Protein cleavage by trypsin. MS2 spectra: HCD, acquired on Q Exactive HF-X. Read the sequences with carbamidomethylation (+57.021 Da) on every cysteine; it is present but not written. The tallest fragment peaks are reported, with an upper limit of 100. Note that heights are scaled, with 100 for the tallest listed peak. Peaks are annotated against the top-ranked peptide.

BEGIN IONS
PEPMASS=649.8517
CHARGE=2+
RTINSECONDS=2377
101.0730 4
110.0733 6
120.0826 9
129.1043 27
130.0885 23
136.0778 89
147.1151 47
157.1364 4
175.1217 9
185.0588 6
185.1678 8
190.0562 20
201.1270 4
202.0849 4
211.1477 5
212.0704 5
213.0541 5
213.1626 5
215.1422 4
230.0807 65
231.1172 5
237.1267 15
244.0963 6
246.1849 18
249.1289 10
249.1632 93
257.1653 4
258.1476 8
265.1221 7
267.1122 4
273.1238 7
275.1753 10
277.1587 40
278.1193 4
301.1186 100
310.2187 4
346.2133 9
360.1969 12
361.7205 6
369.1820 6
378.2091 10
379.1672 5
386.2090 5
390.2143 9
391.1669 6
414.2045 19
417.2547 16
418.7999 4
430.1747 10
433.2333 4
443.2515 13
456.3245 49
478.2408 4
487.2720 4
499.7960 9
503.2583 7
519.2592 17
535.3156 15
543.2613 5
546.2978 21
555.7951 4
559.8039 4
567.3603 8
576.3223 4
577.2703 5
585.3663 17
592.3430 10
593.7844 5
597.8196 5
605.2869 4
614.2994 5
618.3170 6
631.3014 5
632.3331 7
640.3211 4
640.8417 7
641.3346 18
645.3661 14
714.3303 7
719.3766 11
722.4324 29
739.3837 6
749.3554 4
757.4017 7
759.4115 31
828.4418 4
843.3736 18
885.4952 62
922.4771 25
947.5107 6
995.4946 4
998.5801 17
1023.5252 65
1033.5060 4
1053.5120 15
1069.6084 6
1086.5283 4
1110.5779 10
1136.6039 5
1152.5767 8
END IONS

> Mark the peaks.
immonium H = 110.0733; y_1-H2O = 129.1043; y_1-NH3 = 130.0885; immonium Y = 136.0778; y_1 = 147.1151; int(LV-CO) = 185.1678; a_2 = 202.0849; int(PL) = 211.1477; b_2-H2O = 212.0704; b_2-NH3 = 213.0541; int(LV) = 213.1626; b_2 = 230.0807; y_2 = 246.1849; int(HE) = 267.1122; a_3 = 273.1238; b_3 = 301.1186; int(PLV) = 310.2187; y_6^2+ = 361.7205; a_4 = 386.2090; b_4 = 414.2045; y_7^2+ = 443.2515; y_4 = 456.3245; y_8^2+ = 499.7960; y_9^2+ = 535.3156; int(IYHE) = 543.2613; y_5-H2O = 567.3603; b_5 = 577.2703; y_5 = 585.3663; parent-H2O^2+ = 640.8417; parent-NH3^2+ = 641.3346; b_6 = 714.3303; y_6 = 722.4324; b_7 = 843.3736; y_7 = 885.4952; y_8 = 998.5801; b_9 = 1053.5120; b_10 = 1152.5767

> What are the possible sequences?
  DNAIYHEPLVK | 0.99
Apparently also in the isolation window: YLTYNVEAAQK, 2+, precursor 650.34. Ions: y_2 = 275.1753; b_2 = 277.1587; y_3 = 346.2133; b_3 = 378.2091; y_4 = 417.2547; y_5 = 546.2978; y_6 = 645.3661; y_7 = 759.4115; y_8 = 922.4771; y_9 = 1023.5252; y_10 = 1136.6039